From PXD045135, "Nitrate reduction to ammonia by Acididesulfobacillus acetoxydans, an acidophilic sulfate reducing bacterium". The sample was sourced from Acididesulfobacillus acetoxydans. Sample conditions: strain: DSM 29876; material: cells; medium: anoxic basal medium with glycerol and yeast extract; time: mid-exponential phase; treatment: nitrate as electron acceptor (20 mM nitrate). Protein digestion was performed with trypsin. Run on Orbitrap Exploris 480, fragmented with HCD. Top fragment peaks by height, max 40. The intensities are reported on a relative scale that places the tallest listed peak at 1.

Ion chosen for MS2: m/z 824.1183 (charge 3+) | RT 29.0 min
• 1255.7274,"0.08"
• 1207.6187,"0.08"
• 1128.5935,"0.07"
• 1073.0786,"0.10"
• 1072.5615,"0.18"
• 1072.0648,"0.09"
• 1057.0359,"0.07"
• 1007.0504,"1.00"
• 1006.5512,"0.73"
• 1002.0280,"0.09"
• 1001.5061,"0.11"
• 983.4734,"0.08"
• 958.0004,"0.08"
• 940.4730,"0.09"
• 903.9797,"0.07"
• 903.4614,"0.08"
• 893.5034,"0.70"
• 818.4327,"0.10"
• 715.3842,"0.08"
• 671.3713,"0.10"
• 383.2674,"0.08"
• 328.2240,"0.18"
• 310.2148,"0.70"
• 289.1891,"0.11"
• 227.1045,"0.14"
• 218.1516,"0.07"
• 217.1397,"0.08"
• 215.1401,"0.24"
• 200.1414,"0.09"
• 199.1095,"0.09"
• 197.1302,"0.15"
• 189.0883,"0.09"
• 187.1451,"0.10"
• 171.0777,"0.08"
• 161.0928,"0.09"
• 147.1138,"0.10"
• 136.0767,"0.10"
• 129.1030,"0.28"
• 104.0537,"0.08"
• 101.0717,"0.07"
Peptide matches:
- ITLMPEPNYGVLQQKEVAAVAAK | 0.90
PTMs: none; Formula: C111H184N28O33S; Precursor error: +1.2 ppm; Explained intensity: 79%; Bond coverage: 8 of 22; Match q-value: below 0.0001; Taxon: Acididesulfobacillus acetoxydans; Observed mass: 2469.333 Da; Order not fixed by the main ion series: I1-T2, P5-E6, P7-V11, L12-V20
Identified fragments: [(147.1138, "y1"), (218.1516, "y2"), (289.1891, "y3"), (1255.7274, "y12"), (893.5034, "y17(2+)"), (1006.5512, "y19(2+)"), (1072.0648, "y20(2+)"), (1128.5935, "y21(2+)"), (215.1401, "b2"), (328.2240, "b3"), (129.1030, "y1-H2O"), (200.1414, "y2-H2O"), (197.1302, "b2-H2O"), (310.2148, "b3-H2O"), (187.1451, "a2"), (818.4327, "parent-NH3(3+)"), (199.1095, "internal PE-CO"), (227.1045, "internal PE"), (101.0717, "immonium Q"), (104.0537, "immonium M"), (136.0767, "immonium Y"), (1007.0504, "y19(2+) 13C"), (1072.5615, "y20(2+) 13C")]